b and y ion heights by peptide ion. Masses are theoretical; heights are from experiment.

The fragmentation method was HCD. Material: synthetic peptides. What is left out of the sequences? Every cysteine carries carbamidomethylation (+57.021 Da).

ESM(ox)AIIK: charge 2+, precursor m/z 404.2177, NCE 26
147.1128   840 <y1>, 217.0819   30 <b2>, 260.1969   1000 <y2>, 296.1804   100 <y5++>, 339.6964   100 <y6++>,
364.1173   20 <b3>, 373.2809   300 <y3>, 435.1544   30 <b4>, 444.3181   670 <y4>, 548.2385   20 <b5>,
591.3535   200 <y5>, 678.3855   130 <y6>

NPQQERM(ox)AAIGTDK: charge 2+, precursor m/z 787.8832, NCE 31
147.1128   610 <y1>, 212.1030   50 <b2>, 262.1397   370 <y2>, 340.1616   100 <b3>, 363.1874   240 <y3>,
420.2089   1000 <y4>, 468.2201   50 <b4>, 486.2218   130 <b8++>, 521.7404   210 <b9++>, 533.2930   340 <y5>,
578.2824   50 <b10++>, 597.2627   40 <b5>, 604.3301   140 <y6>, 675.3672   50 <y7>, 682.3354   230 <y12++>,
714.8304   120 <b13++>, 730.8618   500 <y13++>, 753.3638   50 <b6>, 971.4363   100 <b8>, 978.5037   210 <y9>,
1155.5575   500 <b10>, 1212.5790   110 <b11>, 1235.6049   90 <y11>, 1313.6267   100 <b12>

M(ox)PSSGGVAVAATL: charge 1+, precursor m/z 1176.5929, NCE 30
245.0954   280 <b2>, 332.1275   110 <b3>, 419.1595   160 <b4>, 476.1810   170 <b5>, 533.2025   310 <b6>,
632.2708   800 <b7>, 703.3079   1000 <b8>, 802.3763   690 <b9>, 873.4135   320 <b10>, 944.4506   210 <b11>,
1045.4983   100 <b12>

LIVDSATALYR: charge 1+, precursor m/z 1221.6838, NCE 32
175.1190   270 <y1>, 227.1754   50 <b2>, 326.2438   20 <b3>, 338.1823   40 <y2>, 441.2708   30 <b4>,
451.2664   30 <y3>, 522.3035   50 <y4>, 528.3028   20 <b5>, 599.3399   30 <b6>, 623.3511   30 <y5>,
694.3882   30 <y6>, 700.3876   30 <b7>, 771.4247   60 <b8>, 781.4203   1000 <y7>, 896.4472   40 <y8>

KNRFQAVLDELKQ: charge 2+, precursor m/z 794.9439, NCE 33
147.0764   360 <y1>, 275.1714   1000 <y2>, 373.2088   40 <y6++>, 388.2554   200 <y3>, 399.2463   80 <b3>,
422.7430   160 <y7++>, 479.2851   140 <b8++>, 517.2980   120 <y4>, 536.7985   500 <b9++>, 546.3147   40 <b4>,
601.3198   760 <b10++>, 632.3250   80 <y5>, 657.8619   360 <b11++>, 674.3733   140 <b5>, 721.9094   560 <b12++>,
745.4091   240 <y6>, 844.4775   340 <y7>, 915.5146   20 <y8>, 957.5629   240 <b8>, 1072.5898   580 <b9>,
1201.6324   720 <b10>, 1314.7164   500 <b11>, 1442.8114   40 <b12>

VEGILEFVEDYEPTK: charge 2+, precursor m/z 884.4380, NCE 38
147.1128   180 <y1>, 229.1183   650 <b2>, 248.1605   170 <y2>, 286.1397   980 <b3>, 345.2133   1000 <y3>,
399.2238   100 <b4>, 474.2558   90 <y4>, 637.3192   170 <y5>, 752.3461   110 <y6>, 881.3887   140 <y7>,
980.4571   150 <y8>, 1127.5255   150 <y9>, 1256.5681   80 <y10>, 1369.6522   70 <y11>

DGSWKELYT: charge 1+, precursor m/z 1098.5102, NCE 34
173.0557   30 <b2>, 260.0877   270 <b3>, 283.1288   40 <y2>, 446.1670   180 <b4>, 525.2555   10 <y4>,
574.2620   160 <b5>, 653.3505   170 <y5>, 703.3046   1000 <b6>, 816.3887   450 <b7>, 839.4298   30 <y6>,
979.4520   100 <b8>, 983.4833   10 <y8>

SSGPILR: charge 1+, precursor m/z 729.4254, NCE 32
175.1190   1000 <y1>, 288.2030   80 <y2>, 329.1456   170 <b4>, 442.2296   370 <b5>, 498.3398   110 <y4>,
555.3137   50 <b6>, 555.3613   50 <y5>

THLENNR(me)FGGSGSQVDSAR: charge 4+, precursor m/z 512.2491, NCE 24
175.1190   30 <y1>, 239.1139   100 <b2>, 246.1561   30 <y2>, 274.1454   90 <y5++>, 333.1881   210 <y3>,
338.1747   40 <y6++>, 352.1979   40 <b3>, 440.2252   20 <b7++>, 448.2150   1000 <y4>, 457.8849   90 <b13+++>,
481.2405   10 <b4>, 513.7594   10 <b8++>, 542.2701   30 <b9++>, 547.2834   600 <y5>, 570.7809   90 <b10++>,
614.2969   130 <b11++>, 642.8076   520 <b12++>, 675.3420   70 <y6>, 686.3237   510 <b13++>, 750.3529   700 <b14++>,
799.8871   10 <b15++>

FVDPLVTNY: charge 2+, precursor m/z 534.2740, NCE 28
182.0812   1000 <y1>, 247.1441   260 <b2>, 296.1241   320 <y2>, 362.1711   190 <b3>, 397.1718   410 <y3>,
459.2238   120 <b4>, 496.2402   60 <y4>, 572.3079   620 <b5>, 671.3763   850 <b6>, 706.3770   80 <y6>,
772.4240   220 <b7>, 821.4039   100 <y7>, 886.4669   300 <b8>

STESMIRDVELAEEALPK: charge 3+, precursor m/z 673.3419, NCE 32
147.1128   310 <y1>, 189.0870   310 <b2>, 244.1656   1000 <y2>, 357.2496   90 <y3>, 405.1616   40 <b4>,
428.2867   80 <y4>, 557.3293   90 <y5>, 574.7662   60 <b10++>, 685.3698   110 <y12++>, 686.3719   280 <y6>,
741.9117   130 <y13++>, 757.4091   380 <y7>, 807.4320   100 <y14++>, 831.3880   100 <b15++>, 850.9480   390 <y15++>,
870.4931   170 <y8>, 915.4693   380 <y16++>, 920.4142   150 <b8>, 999.5357   90 <y9>, 1019.4826   80 <b9>,
1148.5253   200 <b10>, 1261.6093   60 <b11>

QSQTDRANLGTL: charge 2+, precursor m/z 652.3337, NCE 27
132.1019   470 <y1>, 216.0979   420 <b2>, 233.1496   1000 <y2>, 290.1711   380 <y3>, 344.1565   140 <b3>,
403.2551   160 <y4>, 451.2097   210 <b8++>, 507.7518   290 <b9++>, 517.2980   60 <y5>, 536.2625   440 <b10++>,
586.7864   520 <b11++>, 744.4363   160 <y7>, 787.3693   150 <b7>, 859.4632   250 <y8>, 901.4122   380 <b8>,
960.5109   590 <y9>, 1014.4963   520 <b9>, 1071.5178   530 <b10>, 1088.5695   540 <y10>, 1172.5654   80 <b11>,
1175.6014   260 <y11>